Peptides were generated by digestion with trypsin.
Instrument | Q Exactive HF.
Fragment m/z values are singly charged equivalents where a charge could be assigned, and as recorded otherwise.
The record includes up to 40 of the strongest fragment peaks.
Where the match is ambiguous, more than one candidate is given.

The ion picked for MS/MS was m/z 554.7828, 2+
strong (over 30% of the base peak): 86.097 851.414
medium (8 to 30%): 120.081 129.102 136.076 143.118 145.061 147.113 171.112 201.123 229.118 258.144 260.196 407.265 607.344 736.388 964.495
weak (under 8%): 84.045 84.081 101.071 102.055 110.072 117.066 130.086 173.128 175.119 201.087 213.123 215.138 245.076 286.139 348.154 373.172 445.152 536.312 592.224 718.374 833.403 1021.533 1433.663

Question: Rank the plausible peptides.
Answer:
#1 SGLDEAEFLK | 0.90

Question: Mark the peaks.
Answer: 147.113 (y1), 260.196 (y2), 407.265 (y3), 536.312 (y4), 607.344 (y5), 736.388 (y6), 851.414 (y7), 964.495 (y8), 145.061 (b2), 258.144 (b3), 373.172 (b4), 129.102 (y1-H2O), 130.086 (y1-NH3), 718.374 (y6-H2O), 833.403 (y7-H2O), 117.066 (a2), 143.118 (int(GL-CO)), 171.112 (int(GL)), 201.087 (int(EA)), 201.123 (int(LD-CO)), 229.118 (int(LD)), 245.076 (int(DE)), 286.139 (int(GLD)), 348.154 (int(AEF)), 84.045 (immonium E-H2O), 84.081 (immonium K-NH3), 86.097 (immonium L/I), 102.055 (immonium E), 120.081 (immonium F)

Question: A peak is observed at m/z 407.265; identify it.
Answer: It is y3 at m/z 407.265: the last 3 residues (FLK), charge 1+.

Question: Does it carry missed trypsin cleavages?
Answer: It has none.

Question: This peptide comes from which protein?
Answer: Lysine--tRNA ligase, cytoplasmic (At3g11710, Q9ZPI1), residues 177 to 186; the same sequence is also encoded elsewhere (other genes: 1).

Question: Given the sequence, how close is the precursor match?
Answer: The calculated m/z is 554.7797, so the error is +5.6 ppm.